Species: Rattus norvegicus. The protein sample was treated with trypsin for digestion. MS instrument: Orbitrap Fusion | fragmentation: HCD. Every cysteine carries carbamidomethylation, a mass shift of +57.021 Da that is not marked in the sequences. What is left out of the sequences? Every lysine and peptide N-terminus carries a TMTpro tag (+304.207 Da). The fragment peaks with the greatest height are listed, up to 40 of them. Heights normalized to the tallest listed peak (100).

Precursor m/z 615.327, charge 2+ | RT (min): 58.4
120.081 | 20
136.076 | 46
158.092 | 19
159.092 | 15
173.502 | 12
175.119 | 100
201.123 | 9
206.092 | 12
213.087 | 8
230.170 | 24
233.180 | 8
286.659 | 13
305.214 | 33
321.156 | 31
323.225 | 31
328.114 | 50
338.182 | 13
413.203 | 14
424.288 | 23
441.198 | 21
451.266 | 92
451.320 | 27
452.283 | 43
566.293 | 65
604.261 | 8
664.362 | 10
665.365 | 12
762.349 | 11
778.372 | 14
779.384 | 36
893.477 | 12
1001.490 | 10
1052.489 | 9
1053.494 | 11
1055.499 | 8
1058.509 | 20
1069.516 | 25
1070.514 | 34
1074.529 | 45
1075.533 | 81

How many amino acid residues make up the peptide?
A total of 7 residues.

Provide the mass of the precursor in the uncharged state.
(m/z − 1.00728) × 2 = 1228.639 Da.

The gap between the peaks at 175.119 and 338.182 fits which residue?
The interval measures 163.063 and matches tyrosine (Y), residue mass 163.063.

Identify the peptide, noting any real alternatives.
#1 FPDDLYR	95%

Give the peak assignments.
175.119 [y1] | 451.266 [y3] | 566.293 [y4] | 328.114 [internal-PDD] | 136.076 [Y immonium] | 452.283 [b1] | 779.384 [b4] | 305.214 [tag ion] | 321.156 [y2-NH3] | 424.288 [a1] | 441.198 [internal-PDDL] | 120.081 [F immonium] | 158.092 [y1-NH3] | 778.372 [y6] | 338.182 [y2] | 664.362 [b3] | 604.261 [internal-PDDLY] | 213.087 [internal-PD]